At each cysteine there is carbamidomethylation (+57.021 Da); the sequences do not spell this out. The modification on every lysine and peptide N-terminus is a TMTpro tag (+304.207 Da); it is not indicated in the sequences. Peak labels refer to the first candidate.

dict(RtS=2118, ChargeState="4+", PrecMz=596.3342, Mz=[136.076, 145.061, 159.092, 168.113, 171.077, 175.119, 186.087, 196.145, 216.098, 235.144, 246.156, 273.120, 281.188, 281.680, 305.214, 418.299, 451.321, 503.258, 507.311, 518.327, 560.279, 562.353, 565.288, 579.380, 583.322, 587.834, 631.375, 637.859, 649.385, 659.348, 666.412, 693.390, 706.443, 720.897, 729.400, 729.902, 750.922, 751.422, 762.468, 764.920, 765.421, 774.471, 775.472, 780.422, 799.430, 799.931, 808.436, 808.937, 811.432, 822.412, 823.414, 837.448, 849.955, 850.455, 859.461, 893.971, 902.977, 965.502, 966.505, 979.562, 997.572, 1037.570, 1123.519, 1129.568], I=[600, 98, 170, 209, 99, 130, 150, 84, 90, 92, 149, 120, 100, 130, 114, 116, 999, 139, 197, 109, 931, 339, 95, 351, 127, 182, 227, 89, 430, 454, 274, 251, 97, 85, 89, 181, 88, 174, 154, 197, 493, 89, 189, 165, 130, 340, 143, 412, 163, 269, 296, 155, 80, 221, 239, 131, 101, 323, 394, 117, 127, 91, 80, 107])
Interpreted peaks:
y1 451.321
y2 579.380
y3 666.412
b3 562.353
b4 649.385
b5 762.468
b11^2 729.400
b12^2 764.920
b13^2 808.436
b16^2 966.505
y2-NH3^2 281.680
b4-H2O 631.375
b13-H2O^2 799.430
b14-H2O^2 849.955
b15-NH3^2 893.971
whole tag 305.214
Interpretation: SIGSLPEREPSASTSQK
Est. probability: 99%
Alternative assignments: -
Modifications: only the fixed ones
Elemental formula: C89[13C]14H174N24[15N]4O35
Theoretical neutral mass: 2381.3047 Da
Precursor error: +1.2 ppm
Explained intensity: 31%
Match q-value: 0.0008
Protein match: G protein-regulated inducer of neurite outgrowth 1 (Gprin1, Q3UNH4)
Residues: 665-681
Precursor neutral mass: 2381.308 Da

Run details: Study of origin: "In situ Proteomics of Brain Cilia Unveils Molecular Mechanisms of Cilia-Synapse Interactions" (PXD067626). Taxonomy: Mus musculus. The sample: extract: streptavidin-enriched biotinylated proteins; fraction: fraction 6. Proteins were subjected to digestion with trypsin. Fragmentation: HCD.